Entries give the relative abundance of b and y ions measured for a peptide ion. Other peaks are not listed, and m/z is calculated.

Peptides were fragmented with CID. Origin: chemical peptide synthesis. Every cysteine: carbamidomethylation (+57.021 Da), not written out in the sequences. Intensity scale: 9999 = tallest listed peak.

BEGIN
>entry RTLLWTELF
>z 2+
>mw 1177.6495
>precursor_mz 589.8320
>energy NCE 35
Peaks
* 166.086;100 "y1"
* 279.170;1800 "y2"
* 371.240;300 "b3"
* 386.229;100 "b6++"
* 408.213;300 "y3"
* 450.751;1899 "b7++"
* 484.324;2199 "b4"
* 507.293;9999 "b8++"
* 509.261;2400 "y4"
* 670.404;4199 "b5"
* 695.340;1100 "y5"
* 771.451;1000 "b6"
* 808.424;200 "y6"
* 900.494;5600 "b7"
* 1013.578;3999 "b8"
END

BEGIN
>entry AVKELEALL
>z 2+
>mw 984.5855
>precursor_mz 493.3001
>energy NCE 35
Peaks
* 171.113;600 "b2"
* 245.186;1600 "y2"
* 299.208;700 "b3"
* 316.223;1100 "y3"
* 371.211;1000 "b7++"
* 408.247;200 "y7++"
* 427.753;9999 "b8++"
* 428.250;4399 "b4"
* 445.266;3200 "y4"
* 457.781;400 "y8++"
* 541.334;3601 "b5"
* 558.350;300 "y5"
* 670.377;3200 "b6"
* 687.392;1100 "y6"
* 741.414;5097 "b7"
* 815.487;3899 "y7"
* 854.498;9599 "b8"
END

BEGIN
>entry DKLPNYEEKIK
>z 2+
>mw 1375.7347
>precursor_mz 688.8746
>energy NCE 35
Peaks
* 244.129;700 "b2"
* 260.197;300 "y2"
* 357.213;2099 "b3"
* 510.772;600 "y8++"
* 559.280;100 "b9++"
* 567.314;1200 "y9++"
* 568.309;400 "b5"
* 615.822;200 "b10++"
* 631.361;1600 "y10++"
* 923.483;300 "y7"
* 1020.536;9999 "y8"
* 1117.552;100 "b9"
* 1133.620;1400 "y9"
* 1230.636;300 "b10"
END

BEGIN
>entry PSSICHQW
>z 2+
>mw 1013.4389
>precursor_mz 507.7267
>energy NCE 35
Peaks
* 185.092;1500 "b2"
* 205.097;1300 "y1"
* 272.124;700 "b3"
* 315.626;2900 "y4++"
* 333.156;2199 "y2"
* 341.652;500 "b6++"
* 372.168;200 "y5++"
* 385.208;800 "b4"
* 405.682;9999 "b7++"
* 415.684;100 "y6++"
* 459.200;500 "y7++"
* 470.215;2300 "y3"
* 545.239;600 "b5"
* 630.245;3601 "y4"
* 682.298;4699 "b6"
* 743.329;1200 "y5"
* 810.356;1999 "b7"
* 830.361;4899 "y6"
* 917.393;3000 "y7"
END

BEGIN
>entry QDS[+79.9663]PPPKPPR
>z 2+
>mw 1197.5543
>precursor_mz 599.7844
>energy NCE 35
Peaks
* 175.119;1100 "y1"
* 244.093;600 "b2"
* 272.172;400 "y2"
* 297.690;100 "y5++"
* 346.216;400 "y6++"
* 369.224;4299 "y3"
* 394.742;9999 "y7++"
* 411.091;3401 "b3"
* 415.676;200 "b7++"
* 464.202;200 "b8++"
* 478.242;4899 "y8++"
* 497.319;1700 "y4"
* 508.144;2600 "b4"
* 512.729;700 "b9++"
* 535.755;1000 "y9++"
* 594.372;1100 "y5"
* 605.197;200 "b5"
* 691.425;300 "y6"
* 702.249;500 "b6"
* 788.478;6801 "y7"
* 830.344;1300 "b7"
* 927.397;800 "b8"
* 955.476;1000 "y8"
* 1024.450;1400 "b9"
* 1070.503;400 "y9"
END